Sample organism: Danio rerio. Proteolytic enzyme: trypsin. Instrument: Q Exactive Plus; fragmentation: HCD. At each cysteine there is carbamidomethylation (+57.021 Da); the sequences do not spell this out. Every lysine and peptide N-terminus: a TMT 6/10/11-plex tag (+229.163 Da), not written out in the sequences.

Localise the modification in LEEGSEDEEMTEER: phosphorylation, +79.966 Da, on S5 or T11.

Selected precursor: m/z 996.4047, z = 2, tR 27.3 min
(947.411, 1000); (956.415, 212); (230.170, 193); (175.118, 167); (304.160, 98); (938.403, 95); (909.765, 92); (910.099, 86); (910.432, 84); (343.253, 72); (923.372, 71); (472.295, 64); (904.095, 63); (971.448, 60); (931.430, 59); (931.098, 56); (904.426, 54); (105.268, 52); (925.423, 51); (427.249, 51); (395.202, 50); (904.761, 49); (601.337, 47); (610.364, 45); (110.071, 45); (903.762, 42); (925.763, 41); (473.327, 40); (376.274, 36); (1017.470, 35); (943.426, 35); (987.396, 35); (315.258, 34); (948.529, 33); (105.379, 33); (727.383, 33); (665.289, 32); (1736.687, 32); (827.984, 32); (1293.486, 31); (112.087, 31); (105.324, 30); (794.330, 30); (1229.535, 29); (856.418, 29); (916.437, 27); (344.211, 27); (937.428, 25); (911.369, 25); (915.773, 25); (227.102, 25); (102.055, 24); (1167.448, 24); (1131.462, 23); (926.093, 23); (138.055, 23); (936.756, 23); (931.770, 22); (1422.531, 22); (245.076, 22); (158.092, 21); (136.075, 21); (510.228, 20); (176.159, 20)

Result: site S5, LEEGS(+79.97)EDEEMTEER. On the basis of y5 at 665.289, y6 at 794.330 and y7 at 923.372, the site that fits is S5, not T11.

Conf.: 99%
Fragment ions: 102.055 Imm-E, 112.087 Imm-R-NH3, 158.092 y1-NH3, 175.118 y1, 230.170 tag ion, 245.076 internal-ED, 304.160 y2, 315.258 a1, 343.253 b1, 472.295 b2, 601.337 b3, 665.289 y5, 727.383 b5-H3PO4, 794.330 y6, 856.418 b6-H3PO4, 923.372 y7, 947.411 parent-H3PO4²⁺, 971.448 b7-H3PO4, 987.396 parent-H2O²⁺, 1167.448 y9, 1229.535 b9-H3PO4, 1293.486 y11-H3PO4, 1422.531 y12-H3PO4